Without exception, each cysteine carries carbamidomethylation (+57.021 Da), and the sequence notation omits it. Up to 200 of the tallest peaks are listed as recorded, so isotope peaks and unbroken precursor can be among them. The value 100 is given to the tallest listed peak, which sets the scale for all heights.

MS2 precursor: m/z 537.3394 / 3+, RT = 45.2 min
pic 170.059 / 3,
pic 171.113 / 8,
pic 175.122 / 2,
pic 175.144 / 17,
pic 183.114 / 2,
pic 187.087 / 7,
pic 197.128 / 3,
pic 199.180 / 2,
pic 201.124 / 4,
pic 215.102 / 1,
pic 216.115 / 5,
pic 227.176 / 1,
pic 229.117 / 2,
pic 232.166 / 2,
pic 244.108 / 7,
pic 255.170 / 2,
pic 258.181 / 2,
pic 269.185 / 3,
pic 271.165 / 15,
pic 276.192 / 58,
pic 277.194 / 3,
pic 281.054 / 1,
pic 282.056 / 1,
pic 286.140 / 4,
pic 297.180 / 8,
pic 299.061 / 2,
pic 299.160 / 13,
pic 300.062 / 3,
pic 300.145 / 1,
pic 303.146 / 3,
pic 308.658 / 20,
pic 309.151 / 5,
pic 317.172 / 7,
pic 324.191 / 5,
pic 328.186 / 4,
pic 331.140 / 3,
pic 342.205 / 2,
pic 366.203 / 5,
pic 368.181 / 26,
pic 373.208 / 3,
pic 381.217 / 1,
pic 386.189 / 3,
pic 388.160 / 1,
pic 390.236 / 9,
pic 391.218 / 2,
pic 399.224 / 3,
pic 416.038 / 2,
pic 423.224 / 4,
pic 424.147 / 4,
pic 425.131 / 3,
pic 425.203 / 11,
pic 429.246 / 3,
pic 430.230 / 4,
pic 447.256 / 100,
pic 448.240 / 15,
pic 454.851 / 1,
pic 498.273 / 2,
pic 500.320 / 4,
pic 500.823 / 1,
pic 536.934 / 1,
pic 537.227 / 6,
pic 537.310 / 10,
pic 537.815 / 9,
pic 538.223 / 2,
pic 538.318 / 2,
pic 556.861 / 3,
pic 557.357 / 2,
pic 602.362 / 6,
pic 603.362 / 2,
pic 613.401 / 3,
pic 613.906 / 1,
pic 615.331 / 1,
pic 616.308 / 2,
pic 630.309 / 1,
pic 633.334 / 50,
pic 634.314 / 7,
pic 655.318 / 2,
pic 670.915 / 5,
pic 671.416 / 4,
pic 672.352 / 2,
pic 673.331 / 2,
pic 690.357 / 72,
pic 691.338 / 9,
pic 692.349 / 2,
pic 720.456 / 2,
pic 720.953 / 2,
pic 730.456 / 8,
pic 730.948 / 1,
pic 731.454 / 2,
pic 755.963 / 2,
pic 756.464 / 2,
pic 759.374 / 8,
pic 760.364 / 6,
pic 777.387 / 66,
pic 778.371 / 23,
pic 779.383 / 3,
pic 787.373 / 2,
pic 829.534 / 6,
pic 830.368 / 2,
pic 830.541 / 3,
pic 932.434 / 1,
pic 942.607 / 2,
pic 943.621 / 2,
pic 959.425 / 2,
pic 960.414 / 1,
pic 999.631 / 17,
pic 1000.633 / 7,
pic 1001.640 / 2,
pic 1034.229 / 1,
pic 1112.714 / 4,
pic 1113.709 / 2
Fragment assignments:
175.122: y1 +R
602.362: y5
730.456: y6 +K
829.534: y7 +V
942.607: y8 +L
999.631: y9 +G
500.320: y9++
1112.714: y10 +I
556.861: y10++
613.401: y11++ +L
670.915: y12++ +D
720.456: y13++ +V
755.963: y14++ +A
171.113: b2 +VA
500.823: y9++ M+1
603.362: y5 M+1
613.906: y11++ M+1
671.416: y12++ M+1
720.953: y13++ M+1
731.454: y6 M+1
756.464: y14++ M+1
830.541: y7 M+1
1000.633: y9 M+1
1001.640: y9 M+2
1113.709: y10 M+1
Best hit: VAVDLIGLVKSIQVR, 0.90
Modified residues: none; Precursor error: +2.3 ppm; Share of listed intensity explained: 12%; Stretches of unproven order: S11-V14

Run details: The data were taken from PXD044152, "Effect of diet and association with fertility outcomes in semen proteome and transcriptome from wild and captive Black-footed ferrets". Sample origin: Mustela nigripes. Cleavage enzyme: trypsin.